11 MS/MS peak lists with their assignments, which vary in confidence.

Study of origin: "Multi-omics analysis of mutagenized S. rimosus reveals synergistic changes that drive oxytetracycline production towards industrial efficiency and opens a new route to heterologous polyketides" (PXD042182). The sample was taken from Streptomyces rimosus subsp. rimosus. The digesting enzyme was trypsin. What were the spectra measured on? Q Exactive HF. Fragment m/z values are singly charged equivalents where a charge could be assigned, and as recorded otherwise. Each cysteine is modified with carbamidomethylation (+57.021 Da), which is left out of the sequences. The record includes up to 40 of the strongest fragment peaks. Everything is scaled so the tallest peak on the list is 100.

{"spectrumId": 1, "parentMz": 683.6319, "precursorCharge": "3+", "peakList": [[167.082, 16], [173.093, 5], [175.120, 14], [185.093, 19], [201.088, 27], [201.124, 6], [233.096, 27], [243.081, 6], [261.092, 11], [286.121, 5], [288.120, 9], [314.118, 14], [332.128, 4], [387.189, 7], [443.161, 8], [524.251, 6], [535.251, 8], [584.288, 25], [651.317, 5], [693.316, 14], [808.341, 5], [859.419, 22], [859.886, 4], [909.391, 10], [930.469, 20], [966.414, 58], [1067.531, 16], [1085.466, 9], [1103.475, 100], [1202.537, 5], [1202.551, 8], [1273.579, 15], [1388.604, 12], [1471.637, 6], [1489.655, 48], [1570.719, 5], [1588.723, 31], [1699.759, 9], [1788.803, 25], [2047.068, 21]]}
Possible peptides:
  EMAEVTDAVHGTDSASSADR - 99%
Modified residues: none
Error: -0.7 ppm
Intensity explained: 75%
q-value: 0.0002
Interpreted peaks:
ion	m/z
y1+	175.120
y5+	535.251
y7+	693.316
y8+	808.341
y9+	909.391
y10+	966.414
y11+	1103.475
y12+	1202.537
y13+	1273.579
y14+	1388.604
y15+	1489.655
y16+	1588.723
y18+	1788.803
b2+	261.092
b3+	332.128
y11-H2O+	1085.466
y15-H2O+	1471.637
y16-H2O+	1570.719
y17-H2O+	1699.759
b2-H2O+	243.081
b3-H2O+	314.118
b4-H2O+	443.161
a2+	233.096
AE-CO internal	173.093
AE internal	201.088
VT internal	201.124
TDA internal	288.120
VTDA internal	387.189

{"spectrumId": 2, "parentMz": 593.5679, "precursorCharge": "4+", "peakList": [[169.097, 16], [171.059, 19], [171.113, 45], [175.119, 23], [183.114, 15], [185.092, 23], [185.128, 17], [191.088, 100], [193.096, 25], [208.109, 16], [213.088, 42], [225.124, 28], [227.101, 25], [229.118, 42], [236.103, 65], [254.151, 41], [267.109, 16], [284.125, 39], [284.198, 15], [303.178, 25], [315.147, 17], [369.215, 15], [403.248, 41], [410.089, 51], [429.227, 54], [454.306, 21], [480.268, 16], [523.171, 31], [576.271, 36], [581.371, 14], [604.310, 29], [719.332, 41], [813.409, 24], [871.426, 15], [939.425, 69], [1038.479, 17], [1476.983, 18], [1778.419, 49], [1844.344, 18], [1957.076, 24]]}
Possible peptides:
  AVLAVIEQIGPELVGYDATEQR - 90%
Modified residues: none
Error: -0.3 ppm
Intensity explained: 26%
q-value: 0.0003
Interpreted peaks:
ion	m/z
y1+	175.119
y2+	303.178
y5+	604.310
y6+	719.332
y8+	939.425
y9+	1038.479
b2+	171.113
b3+	284.198
b5+	454.306
GPE internal	284.125

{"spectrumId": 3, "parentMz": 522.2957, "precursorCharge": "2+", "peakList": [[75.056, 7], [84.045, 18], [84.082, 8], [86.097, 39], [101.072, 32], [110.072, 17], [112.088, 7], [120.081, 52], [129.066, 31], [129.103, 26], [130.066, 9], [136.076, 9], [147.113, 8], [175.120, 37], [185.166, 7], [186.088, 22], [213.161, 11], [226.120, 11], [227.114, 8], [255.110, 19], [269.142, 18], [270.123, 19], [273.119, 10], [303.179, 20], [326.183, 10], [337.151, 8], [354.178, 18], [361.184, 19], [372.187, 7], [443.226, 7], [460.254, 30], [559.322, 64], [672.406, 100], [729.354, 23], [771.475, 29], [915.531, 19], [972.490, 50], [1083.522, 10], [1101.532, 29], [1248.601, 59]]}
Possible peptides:
  GAGSVIVVGER - 99%
Modified residues: none
Error: -0.2 ppm
Intensity explained: 57%
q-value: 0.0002
Interpreted peaks:
ion	m/z
y1+	175.120
y3+	361.184
y4+	460.254
y5+	559.322
y6+	672.406
y7+	771.475
y9+	915.531
b2+	129.066
b3+	186.088
b4+	273.119
b5+	372.187
y4-NH3+	443.226
b4-H2O+	255.110
b5-H2O+	354.178
a2+	101.072
VI-CO internal	185.166
VI internal	213.161
E-H2O immonium	84.045
L/I immonium	86.097
R-NH3 immonium	112.088

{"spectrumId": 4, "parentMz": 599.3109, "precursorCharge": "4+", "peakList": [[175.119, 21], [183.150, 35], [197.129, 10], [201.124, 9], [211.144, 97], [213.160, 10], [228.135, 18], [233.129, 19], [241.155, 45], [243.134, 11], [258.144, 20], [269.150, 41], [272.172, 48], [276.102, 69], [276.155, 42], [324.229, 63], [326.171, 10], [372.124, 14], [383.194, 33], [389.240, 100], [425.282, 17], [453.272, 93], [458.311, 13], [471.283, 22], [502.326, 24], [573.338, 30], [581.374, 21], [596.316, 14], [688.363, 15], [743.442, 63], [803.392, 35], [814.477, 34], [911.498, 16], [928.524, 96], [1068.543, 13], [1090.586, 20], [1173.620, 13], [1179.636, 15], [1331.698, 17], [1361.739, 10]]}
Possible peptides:
  GPHGRPLEVFTWTIDDAANAVK - 60%
  another sequence or form - 40%
Interpreted peaks:
ion	m/z
y6+	573.338
y7+	688.363
y8+	803.392
b10+	1090.586
b11++	596.316
b11-H2O+	1173.620

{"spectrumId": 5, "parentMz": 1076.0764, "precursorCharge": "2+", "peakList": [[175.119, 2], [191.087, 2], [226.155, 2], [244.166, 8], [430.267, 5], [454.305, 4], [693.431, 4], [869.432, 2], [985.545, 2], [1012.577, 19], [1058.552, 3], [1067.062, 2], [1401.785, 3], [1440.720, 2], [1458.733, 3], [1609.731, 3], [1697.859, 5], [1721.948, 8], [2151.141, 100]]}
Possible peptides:
  ASFATSGKHELEVTPAAPLPK - 60%
  another sequence or form - 40%
Interpreted peaks:
ion	m/z
y2+	244.166
y4+	454.305
y7+	693.431
y13+	1401.785
b14+	1458.733
b17+	1697.859
y2-H2O+	226.155
b9-H2O+	869.432
b14-H2O+	1440.720
prec-H2O++	1067.062

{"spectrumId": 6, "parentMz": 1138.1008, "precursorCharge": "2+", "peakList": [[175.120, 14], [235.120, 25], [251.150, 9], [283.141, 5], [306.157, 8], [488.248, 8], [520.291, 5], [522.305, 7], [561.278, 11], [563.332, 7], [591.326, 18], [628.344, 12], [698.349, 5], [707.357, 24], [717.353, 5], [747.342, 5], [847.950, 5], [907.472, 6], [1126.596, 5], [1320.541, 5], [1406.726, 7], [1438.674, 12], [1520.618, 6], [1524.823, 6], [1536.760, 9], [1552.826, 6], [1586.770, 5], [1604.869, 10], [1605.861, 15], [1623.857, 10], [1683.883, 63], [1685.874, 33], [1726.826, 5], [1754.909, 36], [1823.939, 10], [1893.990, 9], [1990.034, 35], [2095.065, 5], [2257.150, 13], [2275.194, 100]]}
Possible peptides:
  KQGAIEIEGTVIESLPNAMFK - 60%
  TALPHAPAQLEMLALEQAVDR as its M+1 isotope - 15%
  another sequence or form - 25%
Interpreted peaks, taking the likeliest candidate:
ion	m/z
y6+	707.357
y8+	907.472
y13+	1406.726
b11+	1126.596
prec+	2275.194

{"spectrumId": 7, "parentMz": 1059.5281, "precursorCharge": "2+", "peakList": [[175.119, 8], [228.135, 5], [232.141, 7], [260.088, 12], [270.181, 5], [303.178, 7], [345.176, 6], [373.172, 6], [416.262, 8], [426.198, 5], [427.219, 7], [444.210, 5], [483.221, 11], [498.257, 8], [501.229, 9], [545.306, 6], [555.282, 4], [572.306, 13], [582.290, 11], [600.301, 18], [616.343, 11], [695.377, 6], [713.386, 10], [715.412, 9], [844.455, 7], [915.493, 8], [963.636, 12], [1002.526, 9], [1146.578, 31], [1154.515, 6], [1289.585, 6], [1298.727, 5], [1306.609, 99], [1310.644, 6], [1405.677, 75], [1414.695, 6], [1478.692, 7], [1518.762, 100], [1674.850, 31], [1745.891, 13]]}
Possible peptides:
  SDGLAGVLVCSGSAEVAELAGR - 99%
Modified residues: only the fixed ones
Error: -0.3 ppm
Intensity explained: 90%
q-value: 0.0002
Interpreted peaks:
ion	m/z
y1+	175.119
y2+	232.141
y3+	303.178
y4+	416.262
y5+	545.306
y6+	616.343
y7+	715.412
y8+	844.455
y9+	915.493
y10+	1002.526
y12+	1146.578
y13+	1306.609
y14+	1405.677
y15+	1518.762
y17+	1674.850
y18+	1745.891
b3+	260.088
b4+	373.172
b5+	444.210
b6+	501.229
b7+	600.301
b8+	713.386
y13-NH3+	1289.585
b5-H2O+	426.198
b6-H2O+	483.221
b7-H2O+	582.290
b8-H2O+	695.377
a4+	345.176
a7+	572.306
AGV internal	228.135
GVL internal	270.181

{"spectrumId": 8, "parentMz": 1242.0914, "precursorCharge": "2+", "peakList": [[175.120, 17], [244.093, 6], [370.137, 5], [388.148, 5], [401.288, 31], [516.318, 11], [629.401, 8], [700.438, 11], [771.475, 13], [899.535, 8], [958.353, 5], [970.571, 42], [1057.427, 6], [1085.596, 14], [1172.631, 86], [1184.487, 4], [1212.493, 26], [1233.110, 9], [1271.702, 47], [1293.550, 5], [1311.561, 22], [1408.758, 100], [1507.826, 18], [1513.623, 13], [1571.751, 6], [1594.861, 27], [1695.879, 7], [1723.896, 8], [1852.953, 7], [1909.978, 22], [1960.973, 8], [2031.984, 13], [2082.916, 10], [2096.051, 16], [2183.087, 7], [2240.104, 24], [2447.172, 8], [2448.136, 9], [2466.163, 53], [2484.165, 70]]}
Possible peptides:
  NEGSWGEESVHVSDAQAAIDLLR - 99%
Modified residues: none
Error: -1.7 ppm
Intensity explained: 77%
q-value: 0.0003
Interpreted peaks:
ion	m/z
y1+	175.120
y3+	401.288
y4+	516.318
y5+	629.401
y6+	700.438
y7+	771.475
y8+	899.535
y9+	970.571
y10+	1085.596
y11+	1172.631
y12+	1271.702
y13+	1408.758
y14+	1507.826
y15+	1594.861
y16+	1723.896
y17+	1852.953
y18+	1909.978
y19+	2096.051
y20+	2183.087
y21+	2240.104
b2+	244.093
b4+	388.148
b11+	1212.493
b12+	1311.561
b14+	1513.623
b20+	2082.916
b4-H2O+	370.137
b9-H2O+	958.353
b10-H2O+	1057.427
b12-H2O+	1293.550

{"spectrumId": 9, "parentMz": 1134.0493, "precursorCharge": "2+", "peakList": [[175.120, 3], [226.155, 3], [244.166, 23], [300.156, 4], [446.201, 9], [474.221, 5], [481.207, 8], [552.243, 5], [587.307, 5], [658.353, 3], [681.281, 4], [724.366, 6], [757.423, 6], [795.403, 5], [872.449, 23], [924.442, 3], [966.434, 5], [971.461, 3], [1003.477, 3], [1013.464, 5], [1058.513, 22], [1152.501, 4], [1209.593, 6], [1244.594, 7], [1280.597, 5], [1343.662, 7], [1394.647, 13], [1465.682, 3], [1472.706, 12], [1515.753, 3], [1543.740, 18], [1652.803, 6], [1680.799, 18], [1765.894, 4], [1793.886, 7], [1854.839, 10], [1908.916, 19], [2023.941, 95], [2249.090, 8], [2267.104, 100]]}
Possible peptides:
  SRSDVLVDADWVEAHIDDPK - 95%
Modified residues: none
Error: -1.1 ppm
Intensity explained: 86%
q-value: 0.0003
Interpreted peaks:
ion	m/z
y2+	244.166
y4+	474.221
y5+	587.307
y6+	724.366
y7+	795.403
y8+	924.442
y10+	1209.593
b4+	446.201
b6+	658.353
b7+	757.423
b8+	872.449
b10+	1058.513
b11+	1244.594
b12+	1343.662
b13+	1472.706
b14+	1543.740
b15+	1680.799
b16+	1793.886
b17+	1908.916
b18+	2023.941
y2-H2O+	226.155
b18-H2O++	1003.477
a14+	1515.753
a15+	1652.803
a16+	1765.894
prec+	2267.104
VEA internal	300.156
HIDD internal	481.207

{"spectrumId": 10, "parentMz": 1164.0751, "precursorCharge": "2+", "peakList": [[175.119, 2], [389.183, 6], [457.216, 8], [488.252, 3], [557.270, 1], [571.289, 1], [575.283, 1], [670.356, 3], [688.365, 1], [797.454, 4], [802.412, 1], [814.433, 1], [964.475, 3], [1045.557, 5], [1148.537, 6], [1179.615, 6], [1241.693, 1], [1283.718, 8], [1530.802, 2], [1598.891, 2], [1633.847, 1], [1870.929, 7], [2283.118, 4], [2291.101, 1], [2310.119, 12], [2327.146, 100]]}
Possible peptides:
  RGQDGTFTVADVGSLNGTYVNR - 60%
  another sequence or form - 40%
Interpreted peaks:
ion	m/z
y1+	175.119
y11+	1179.615
y18+	1870.929
b4+	457.216
b11+	1148.537
prec+	2327.146

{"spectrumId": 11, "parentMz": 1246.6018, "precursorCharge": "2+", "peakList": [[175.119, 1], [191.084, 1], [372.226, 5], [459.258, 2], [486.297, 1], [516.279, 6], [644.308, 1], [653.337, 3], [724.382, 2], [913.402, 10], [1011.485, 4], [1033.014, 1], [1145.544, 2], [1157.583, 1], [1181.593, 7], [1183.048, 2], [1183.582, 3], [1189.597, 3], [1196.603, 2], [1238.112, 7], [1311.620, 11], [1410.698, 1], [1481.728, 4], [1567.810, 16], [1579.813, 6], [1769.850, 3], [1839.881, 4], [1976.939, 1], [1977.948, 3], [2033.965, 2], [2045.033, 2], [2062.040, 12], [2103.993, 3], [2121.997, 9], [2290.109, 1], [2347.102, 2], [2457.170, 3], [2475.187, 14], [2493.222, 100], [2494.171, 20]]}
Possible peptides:
  DVTDGRGPDAVIDAVGTEAHGSPAGK - 90%
Modified residues: none
Error: -1.9 ppm
Intensity explained: 31%
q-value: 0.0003
Interpreted peaks:
ion	m/z
y4+	372.226
y5+	459.258
y6+	516.279
y7+	653.337
y8+	724.382
y11+	1011.485
y13+	1181.593
y17+	1579.813
y22+	2062.040
b6+	644.308
b9+	913.402
b12+	1196.603
b13+	1311.620
b15+	1481.728
b19+	1839.881
b20+	1976.939
b21+	2033.965
y22-NH3+	2045.033
b20+ isotope	1977.948